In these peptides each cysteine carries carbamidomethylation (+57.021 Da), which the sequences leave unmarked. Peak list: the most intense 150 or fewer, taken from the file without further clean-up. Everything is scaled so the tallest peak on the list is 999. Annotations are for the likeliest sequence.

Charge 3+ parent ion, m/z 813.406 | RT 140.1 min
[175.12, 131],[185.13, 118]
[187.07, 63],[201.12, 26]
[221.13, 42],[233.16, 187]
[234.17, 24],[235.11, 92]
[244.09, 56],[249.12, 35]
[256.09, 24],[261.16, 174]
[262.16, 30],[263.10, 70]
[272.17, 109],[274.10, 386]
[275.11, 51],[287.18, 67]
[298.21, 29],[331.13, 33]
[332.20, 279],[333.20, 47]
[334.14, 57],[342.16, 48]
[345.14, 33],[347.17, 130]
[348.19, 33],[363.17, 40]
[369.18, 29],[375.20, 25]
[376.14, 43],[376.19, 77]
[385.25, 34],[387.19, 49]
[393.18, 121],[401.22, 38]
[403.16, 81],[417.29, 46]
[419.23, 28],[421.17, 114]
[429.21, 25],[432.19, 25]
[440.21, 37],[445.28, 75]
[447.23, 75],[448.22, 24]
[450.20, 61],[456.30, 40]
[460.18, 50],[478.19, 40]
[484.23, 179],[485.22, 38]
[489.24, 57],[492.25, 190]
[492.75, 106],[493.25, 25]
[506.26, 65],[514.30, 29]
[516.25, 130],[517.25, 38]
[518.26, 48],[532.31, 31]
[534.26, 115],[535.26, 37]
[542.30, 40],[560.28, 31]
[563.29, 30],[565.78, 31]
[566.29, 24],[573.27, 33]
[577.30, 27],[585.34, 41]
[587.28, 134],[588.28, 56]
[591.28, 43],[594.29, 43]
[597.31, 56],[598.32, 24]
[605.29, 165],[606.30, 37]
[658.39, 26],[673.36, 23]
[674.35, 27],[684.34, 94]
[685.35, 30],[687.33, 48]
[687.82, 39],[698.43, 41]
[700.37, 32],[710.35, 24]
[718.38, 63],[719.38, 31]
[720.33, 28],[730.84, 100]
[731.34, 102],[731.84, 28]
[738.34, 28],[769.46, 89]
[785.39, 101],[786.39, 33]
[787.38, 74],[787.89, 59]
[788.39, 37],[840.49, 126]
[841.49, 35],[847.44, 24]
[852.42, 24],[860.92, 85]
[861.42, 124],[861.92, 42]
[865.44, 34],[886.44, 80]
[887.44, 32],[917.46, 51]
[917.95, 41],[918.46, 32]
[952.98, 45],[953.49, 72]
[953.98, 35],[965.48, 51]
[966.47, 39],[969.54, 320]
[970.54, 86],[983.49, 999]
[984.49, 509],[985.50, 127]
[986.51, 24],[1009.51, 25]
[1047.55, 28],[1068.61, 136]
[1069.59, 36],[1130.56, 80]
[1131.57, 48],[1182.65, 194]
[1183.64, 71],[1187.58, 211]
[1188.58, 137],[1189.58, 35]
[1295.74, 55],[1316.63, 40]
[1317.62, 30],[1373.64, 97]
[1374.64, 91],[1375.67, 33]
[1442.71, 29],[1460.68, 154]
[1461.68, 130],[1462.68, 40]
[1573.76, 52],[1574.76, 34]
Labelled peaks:
175.12	y1
347.17	y3
484.23	y4
597.31	y5
684.34	y6
785.39	y7
886.44	y8
983.49	y9
492.25	y9++
1130.56	y10
565.78	y10++
1187.58	y11
594.29	y11++
1316.63	y12
1373.64	y13
687.33	y13++
1460.68	y14
730.84	y14++
1573.76	y15
787.38	y15++
860.92	y16++
917.46	y17++
952.98	y18++
1009.51	y19++
274.10	b3
421.17	b4
534.26	b5
605.29	b6
718.38	b7
865.44	b8
965.48	y9-H2O
966.47	y9-NH3
256.09	b3-H2O
403.16	b4-H2O
516.25	b5-H2O
587.28	b6-H2O
700.37	b7-H2O
847.44	b8-H2O
1047.55	b10-H2O
393.18	a4
506.26	a5
577.30	a6
185.13	internal LA
187.07	internal AD
201.12	internal LS
233.16	internal FL-CO
235.11	internal DF-CO
244.09	internal GEG
261.16	internal FL
263.10	internal DF
298.21	internal LAI
331.13	internal SGEG
332.20	internal FLA
334.14	internal ADF
348.19	internal FLS
376.19	internal DFL
387.19	internal LSGE
445.28	internal FLAI
234.17	internal FL-CO M+1
262.16	internal FL M+1
275.11	b3 M+1
333.20	internal FLA M+1
492.75	y9++ M+1
493.25	y9++ M+2
517.25	b5-H2O M+1
535.26	b5 M+1
566.29	y10++ M+1
588.28	b6-H2O M+1
598.32	y5 M+1
606.30	b6 M+1
685.35	y6 M+1
687.82	y13++ M+1
719.38	b7 M+1
731.34	y14++ M+1
731.84	y14++ M+2
786.39	y7 M+1
787.89	y15++ M+1
788.39	y15++ M+2
861.42	y16++ M+1
861.92	y16++ M+2
887.44	y8 M+1
953.49	y18++ M+1
953.98	y18++ M+2
984.49	y9 M+1
985.50	y9 M+2
1131.57	y10 M+1
1188.58	y11 M+1
1189.58	y11 M+2
1374.64	y13 M+1
1461.68	y14 M+1
1462.68	y14 M+2
1574.76	y15 M+1
Suggested sequence: SADFLAIFLSGEGFPTTSIHGDR - 99%
Elemental formula: C110H164N28O35 | Monoisotopic mass: 2437.1914 Da | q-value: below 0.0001

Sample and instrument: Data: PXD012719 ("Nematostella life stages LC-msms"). The biological material was derived from Nematostella vectensis. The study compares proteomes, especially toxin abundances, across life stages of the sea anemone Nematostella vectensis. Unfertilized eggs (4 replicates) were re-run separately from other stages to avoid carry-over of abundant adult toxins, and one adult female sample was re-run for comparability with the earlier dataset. Protease for the digest: trypsin. The instrument was Q Exactive, and the fragmentation method was HCD.